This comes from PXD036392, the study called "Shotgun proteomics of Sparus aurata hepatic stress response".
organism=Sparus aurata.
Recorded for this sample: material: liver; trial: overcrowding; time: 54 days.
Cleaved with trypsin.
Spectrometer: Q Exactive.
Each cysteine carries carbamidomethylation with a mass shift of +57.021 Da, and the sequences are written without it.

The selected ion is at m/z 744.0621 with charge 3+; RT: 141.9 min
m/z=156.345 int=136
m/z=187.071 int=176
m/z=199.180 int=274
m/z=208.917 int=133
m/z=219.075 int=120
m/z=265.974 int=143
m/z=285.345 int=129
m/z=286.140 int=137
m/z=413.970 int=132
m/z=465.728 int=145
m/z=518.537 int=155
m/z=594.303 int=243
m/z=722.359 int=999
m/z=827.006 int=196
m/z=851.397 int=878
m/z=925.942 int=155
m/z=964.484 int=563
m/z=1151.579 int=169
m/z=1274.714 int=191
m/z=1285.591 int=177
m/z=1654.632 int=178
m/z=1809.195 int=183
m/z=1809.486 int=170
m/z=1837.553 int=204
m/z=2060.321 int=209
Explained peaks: 722.359 [y7], 851.397 [y8], 964.484 [y9], 199.180 [a2], 594.303 [y5], 187.071 [internal GE], 286.140 [internal GEV]
Sequence: LIEQGEVLDGVILEGAFNSAR
Match confidence: 0.60
Neutral mass: 2229.164 Da